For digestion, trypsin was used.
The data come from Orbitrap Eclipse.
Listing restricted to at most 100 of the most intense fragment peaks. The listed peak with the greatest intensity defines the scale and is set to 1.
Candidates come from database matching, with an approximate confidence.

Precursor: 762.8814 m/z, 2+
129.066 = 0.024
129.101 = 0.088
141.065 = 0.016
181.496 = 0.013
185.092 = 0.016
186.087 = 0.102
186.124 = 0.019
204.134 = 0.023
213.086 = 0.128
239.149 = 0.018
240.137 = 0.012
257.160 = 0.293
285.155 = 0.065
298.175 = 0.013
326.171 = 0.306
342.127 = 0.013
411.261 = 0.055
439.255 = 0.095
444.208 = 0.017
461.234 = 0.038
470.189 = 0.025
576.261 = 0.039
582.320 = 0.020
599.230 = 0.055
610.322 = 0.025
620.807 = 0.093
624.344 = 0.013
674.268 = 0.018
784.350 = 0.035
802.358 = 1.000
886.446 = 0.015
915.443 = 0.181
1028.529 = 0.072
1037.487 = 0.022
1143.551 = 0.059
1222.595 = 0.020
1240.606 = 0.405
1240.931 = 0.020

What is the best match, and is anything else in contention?
AGGVPDIIPEDQEGK
Est. probability: 0.99
Alternatives: none found

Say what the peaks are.
mz,ion
129.07,b2
129.10,y1-H2O
185.09,internal PD-CO
186.09,b3
186.12,y2-H2O
204.13,y2
213.09,internal PD
257.16,a4
285.16,b4
326.17,internal PDI
342.13,internal PED
439.26,internal PDII
444.21,y4-NH3
461.23,y4
470.19,internal PEDQ
576.26,y5
599.23,internal PEDQE
610.32,b7
620.81,y11^2
784.35,y7-H2O
802.36,y7
915.44,y8
1028.53,y9
1143.55,y10
1222.60,y11-H2O
1240.61,y11

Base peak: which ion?
The peak at m/z 802.358 is y7: the last 7 residues (PEDQEGK), charge 1+.

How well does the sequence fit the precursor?
Taking 762.8807 as the calculated m/z, the error equals +1.0 ppm.

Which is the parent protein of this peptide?
Sulfoquinovosyl transferase sqd2 (KIW84_076735, A0A9D4VZ11, Pisum sativum), residues 420 to 434.

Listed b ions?
b2, b3, b4 and b7.